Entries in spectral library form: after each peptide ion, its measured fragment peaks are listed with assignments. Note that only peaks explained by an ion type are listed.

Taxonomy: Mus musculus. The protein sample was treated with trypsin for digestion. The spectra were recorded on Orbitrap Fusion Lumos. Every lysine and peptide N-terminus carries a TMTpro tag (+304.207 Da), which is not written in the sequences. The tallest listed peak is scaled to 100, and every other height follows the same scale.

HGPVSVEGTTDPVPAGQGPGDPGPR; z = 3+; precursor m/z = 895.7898
141.10,3% [internal-PA-CO]
169.10,4% [internal-PA]
175.12,5% [y(1)]
226.12,3% [internal-PAG]
250.15,3% [b(2)^2+]
255.14,3% [y(2)-NH3]
305.21,3% [tag ion]
329.19,2% [y(3)]
348.21,10% [b(4)^2+]
354.18,4% [internal-PAGQ]
409.22,7% [y(4)-NH3]
414.28,4% [a(1)]
426.24,100% [y(4)]
442.27,13% [b(1)]
499.29,12% [b(2)]
534.29,3% [b(8)^2+]
626.33,2% [b(10)-H2O^2+]
635.34,2% [b(10)^2+]
667.42,3% [a(4)]
695.35,3% [y(7)]
695.41,6% [b(4)]
752.37,7% [y(8)]
764.44,23% [b(5)-H2O]
782.45,11% [b(5)]
863.50,7% [b(6)-H2O]
881.52,3% [b(6)]
937.45,6% [y(10)]
1008.48,4% [y(11)]
1010.56,12% [b(7)]
1067.58,2% [b(8)]
1105.53,20% [y(12)]
1150.61,5% [b(9)-H2O]
1301.66,6% [y(14)]
1366.69,5% [b(11)-H2O]
1384.70,9% [b(11)]
Est. probability: 0.99

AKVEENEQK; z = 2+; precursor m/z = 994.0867
305.21,100% [tag ion]
376.25,48% [b(1)]
451.32,100% [y(1)]
579.38,37% [y(2)]
808.55,42% [b(2)]
822.46,39% [y(4)]
985.58,41% [prec-NH3^2+]
1036.67,43% [b(4)]
1408.79,38% [b(7)]
Est. probability: 0.99

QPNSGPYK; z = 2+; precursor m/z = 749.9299
136.07,3% [imm Y]
242.11,5% [internal-SGP]
299.13,7% [internal-PNS]
305.21,34% [tag ion]
405.28,34% [a(1)]
433.27,100% [b(1)]
451.32,41% [y(1)]
614.38,4% [y(2)]
616.27,4% [internal-PNSGPY]
644.37,7% [b(3)]
711.43,20% [y(3)]
731.40,6% [b(4)]
768.45,28% [y(4)]
788.41,9% [b(5)]
855.49,23% [y(5)]
969.53,7% [y(6)]
1048.56,5% [y(7)-H2O]
1066.58,80% [y(7)]
Est. probability: 0.99

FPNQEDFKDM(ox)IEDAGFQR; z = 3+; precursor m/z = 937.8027
175.12,24% [y(1)]
305.21,43% [tag ion]
424.29,33% [a(1)]
452.28,92% [b(1)]
507.27,12% [y(4)]
578.30,100% [y(5)]
584.23,8% [internal-PNQED]
663.38,10% [b(3)]
693.33,18% [y(6)]
791.44,9% [b(4)]
916.47,20% [prec-CH4SO^3+]
935.45,13% [y(8)]
1018.49,33% [y(9)-CH4SO]
1035.50,22% [b(6)]
1082.50,11% [y(9)]
1133.51,9% [y(10)-CH4SO]
1712.89,16% [b(9)-NH3]
1729.89,15% [b(9)]
Est. probability: 0.98